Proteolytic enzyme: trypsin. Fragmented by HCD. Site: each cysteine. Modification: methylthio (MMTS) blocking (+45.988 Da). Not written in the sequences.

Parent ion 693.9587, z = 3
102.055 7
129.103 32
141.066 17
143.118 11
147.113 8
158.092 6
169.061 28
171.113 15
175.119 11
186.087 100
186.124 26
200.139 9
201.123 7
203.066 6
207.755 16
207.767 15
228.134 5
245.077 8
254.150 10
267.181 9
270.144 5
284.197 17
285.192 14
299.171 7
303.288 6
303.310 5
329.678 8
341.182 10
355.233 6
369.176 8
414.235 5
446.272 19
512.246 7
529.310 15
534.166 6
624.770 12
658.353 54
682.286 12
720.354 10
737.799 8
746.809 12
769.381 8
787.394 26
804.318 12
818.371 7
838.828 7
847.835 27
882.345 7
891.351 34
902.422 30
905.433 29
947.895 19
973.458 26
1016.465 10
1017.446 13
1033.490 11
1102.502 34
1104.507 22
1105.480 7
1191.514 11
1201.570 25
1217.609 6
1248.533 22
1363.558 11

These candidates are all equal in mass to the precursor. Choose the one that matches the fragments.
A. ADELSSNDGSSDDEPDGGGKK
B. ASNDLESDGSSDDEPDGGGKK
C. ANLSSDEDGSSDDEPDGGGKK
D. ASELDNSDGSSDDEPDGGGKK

Best fit: C
b and y ions with a match: 12 for A, 12 for B, 19 for C and 12 for D.

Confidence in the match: 99%
Annotation:
147.113  y1
446.272  y5
658.353  y7
329.678  y7 2+
787.394  y8
902.422  y9
1017.446  y10
1191.514  y12
1248.533  y13
624.770  y13 2+
1363.558  y14
682.286  y14 2+
746.809  y15 2+
804.318  y16 2+
847.835  y17 2+
891.351  y18 2+
947.895  y19 2+
186.087  b2
299.171  b3
129.103  y1-H2O
769.381  y8-H2O
737.799  y15-H2O 2+
838.828  y17-H2O 2+
882.345  y18-H2O 2+
169.061  b2-NH3
369.176  b4-NH3
158.092  a2
186.124  int(GK)
200.139  int(NL-CO)
201.123  int(LS)
203.066  int(SD)
228.134  int(NL)
245.077  int(DE)
512.246  int(PDGGGK)
102.055  E immonium